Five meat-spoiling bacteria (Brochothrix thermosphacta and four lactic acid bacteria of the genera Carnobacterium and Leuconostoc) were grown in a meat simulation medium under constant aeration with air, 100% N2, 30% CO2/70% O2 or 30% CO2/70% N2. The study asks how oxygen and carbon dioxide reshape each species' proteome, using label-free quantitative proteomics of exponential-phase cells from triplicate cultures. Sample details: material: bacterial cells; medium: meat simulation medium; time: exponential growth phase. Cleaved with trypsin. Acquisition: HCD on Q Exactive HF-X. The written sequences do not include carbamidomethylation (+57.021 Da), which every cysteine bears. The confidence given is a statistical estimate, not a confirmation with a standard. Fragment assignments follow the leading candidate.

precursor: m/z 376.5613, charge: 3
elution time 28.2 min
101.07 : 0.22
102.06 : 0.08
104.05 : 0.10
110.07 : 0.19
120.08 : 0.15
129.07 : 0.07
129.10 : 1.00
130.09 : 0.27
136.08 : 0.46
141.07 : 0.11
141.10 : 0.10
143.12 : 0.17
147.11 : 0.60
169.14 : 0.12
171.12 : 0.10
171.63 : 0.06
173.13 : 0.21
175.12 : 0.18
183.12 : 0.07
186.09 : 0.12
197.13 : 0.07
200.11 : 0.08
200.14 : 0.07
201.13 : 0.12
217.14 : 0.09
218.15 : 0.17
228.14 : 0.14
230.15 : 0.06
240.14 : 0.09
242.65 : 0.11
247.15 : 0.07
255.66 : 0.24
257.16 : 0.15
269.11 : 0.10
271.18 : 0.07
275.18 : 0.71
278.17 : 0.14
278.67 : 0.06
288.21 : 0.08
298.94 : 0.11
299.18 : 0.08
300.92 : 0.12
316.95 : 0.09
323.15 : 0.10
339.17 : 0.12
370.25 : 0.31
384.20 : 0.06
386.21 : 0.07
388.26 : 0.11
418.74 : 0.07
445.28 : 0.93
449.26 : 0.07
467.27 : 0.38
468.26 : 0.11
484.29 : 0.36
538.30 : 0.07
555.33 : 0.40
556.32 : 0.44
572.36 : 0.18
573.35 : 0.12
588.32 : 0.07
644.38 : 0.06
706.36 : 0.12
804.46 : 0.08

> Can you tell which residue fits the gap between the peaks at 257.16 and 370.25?
A gap of 113.09 fits leucine or isoleucine (L/I), residue mass 113.08.

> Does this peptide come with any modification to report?
No, there is none to report.

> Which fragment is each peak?
101.07 -> immonium Q | 120.08 -> b3-H2O^2 | 129.07 -> AG internal | 129.10 -> y1-H2O | 130.09 -> y1-NH3 | 143.12 -> GL-CO internal | 147.11 -> y1 | 171.12 -> GL internal | 183.12 -> b2-NH3 | 186.09 -> NA internal | 200.11 -> AQ internal | 200.14 -> b2 | 201.13 -> y2-NH3 | 218.15 -> y2 | 228.14 -> LN internal | 240.14 -> b3-NH3 | 242.65 -> b5^2 | 257.16 -> b3 | 275.18 -> y3 | 278.17 -> b6^2 | 299.18 -> LNA internal | 370.25 -> b4 | 388.26 -> y4 | 418.74 -> b9-NH3^2 | 445.28 -> y5 | 467.27 -> b5-NH3 | 484.29 -> b5 | 538.30 -> b6-NH3 | 555.33 -> b6 | 556.32 -> y6-NH3 | 573.35 -> y6 | 644.38 -> y7

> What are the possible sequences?
KAGLNAQGIGAK, probability 99%

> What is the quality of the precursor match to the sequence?
Calc. m/z 376.5559, error +14.4 ppm.

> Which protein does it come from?
YdcF family protein (RAK27_09555, A0AAW9JWC0, Carnobacterium maltaromaticum), residues 287 to 298.

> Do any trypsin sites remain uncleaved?
Missed sites: 1, after K1.